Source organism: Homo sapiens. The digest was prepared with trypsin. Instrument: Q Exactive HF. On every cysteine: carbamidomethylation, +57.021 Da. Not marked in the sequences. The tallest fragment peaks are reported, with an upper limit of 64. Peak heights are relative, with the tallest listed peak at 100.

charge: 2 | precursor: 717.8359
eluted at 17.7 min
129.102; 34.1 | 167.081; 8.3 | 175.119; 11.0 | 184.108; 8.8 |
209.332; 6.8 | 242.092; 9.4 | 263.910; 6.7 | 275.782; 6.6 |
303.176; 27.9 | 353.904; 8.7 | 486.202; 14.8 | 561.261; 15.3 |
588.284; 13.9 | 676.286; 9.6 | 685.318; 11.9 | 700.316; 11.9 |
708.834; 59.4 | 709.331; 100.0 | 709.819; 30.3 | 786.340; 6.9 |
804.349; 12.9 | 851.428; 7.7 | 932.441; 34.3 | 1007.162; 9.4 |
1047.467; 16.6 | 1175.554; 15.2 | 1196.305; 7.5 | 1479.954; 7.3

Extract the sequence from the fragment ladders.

Taking the precursor at m/z 717.8359 with its charge of 2+, we get a neutral mass of 1433.657 Da.

y series, read from the C-terminus, starting from water plus a proton (19.018):
y1 175.119: +156.101 = R
y2 303.176: +128.057 = Q
y4 561.261: +258.085 = maybe E + E
y5 676.286: +115.025 = D
y6 804.349: +128.063 = Q
y7 932.441: +128.092 = K
y8 1047.467: +115.026 = D
y9 1175.554: +128.087 = K
From the final y ion to the full peptide (MH+): 259.11 = maybe C(+57.02) + V, or M + Q; order not shown

Together the steps give [259.11]KDKQD[258.085]QR, with each open stretch written as its mass.

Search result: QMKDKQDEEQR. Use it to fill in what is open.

The gap of 259.11 is QM, calculated 259.099.
The gap of 258.085 is EE, calculated 258.085.
Total: 1433.657 Da calculated, 1433.657 Da from the precursor.

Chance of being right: 99%
Marked peaks: 709.331 [prec-H2O(2+) 13C]; 708.834 [prec-H2O(2+)]; 932.441 [y7]; 303.176 [y2]; 1047.467 [y8]; 561.261 [y4]; 1175.554 [y9]; 486.202 [b4-NH3]; 588.284 [y9(2+)]; 804.349 [y6]; 175.119 [y1]; 676.286 [y5]; 242.092 [b2-H2O]; 786.340 [y6-H2O]